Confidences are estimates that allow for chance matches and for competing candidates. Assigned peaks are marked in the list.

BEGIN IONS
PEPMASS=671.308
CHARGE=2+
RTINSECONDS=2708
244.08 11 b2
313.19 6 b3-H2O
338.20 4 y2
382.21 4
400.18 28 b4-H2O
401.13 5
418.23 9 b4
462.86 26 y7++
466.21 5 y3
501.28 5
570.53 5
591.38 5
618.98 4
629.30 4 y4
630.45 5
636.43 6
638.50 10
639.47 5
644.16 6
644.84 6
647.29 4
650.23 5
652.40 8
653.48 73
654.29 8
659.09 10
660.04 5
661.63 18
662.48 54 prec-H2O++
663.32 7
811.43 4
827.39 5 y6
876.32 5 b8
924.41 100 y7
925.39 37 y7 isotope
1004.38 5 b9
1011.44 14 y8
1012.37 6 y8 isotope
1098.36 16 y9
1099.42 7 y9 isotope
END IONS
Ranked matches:
  DQSSPPTYQYR (99%)
PTMs: none | Formula: C58H84N16O21 | Explained intensity: 62% | Source protein: EGF-like domain-containing protein (A0A8W8M842) | Protein's organism: Magallana gigas | Measured neutral mass: 1340.601 Da

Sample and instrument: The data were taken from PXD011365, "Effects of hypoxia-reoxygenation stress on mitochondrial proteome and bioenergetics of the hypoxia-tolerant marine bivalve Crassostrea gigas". In terms of species, the sample is from Magallana gigas. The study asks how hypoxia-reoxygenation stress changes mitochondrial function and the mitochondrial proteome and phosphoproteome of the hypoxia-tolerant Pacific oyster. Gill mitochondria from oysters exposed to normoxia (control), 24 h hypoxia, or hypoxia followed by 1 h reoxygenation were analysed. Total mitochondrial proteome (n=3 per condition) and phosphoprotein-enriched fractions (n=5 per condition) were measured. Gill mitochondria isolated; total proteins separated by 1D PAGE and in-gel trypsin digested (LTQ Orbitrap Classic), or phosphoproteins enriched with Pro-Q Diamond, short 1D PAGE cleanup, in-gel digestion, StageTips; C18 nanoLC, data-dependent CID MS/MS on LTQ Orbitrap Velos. Conditions of this sample: material: gill mitochondria; extract: phosphoprotein-enriched mitochondrial proteins. Peptides were produced with trypsin as the protease. Fragmentation was carried out by CID. Fragments were measured at unit resolution, so match them within 0.5 m/z.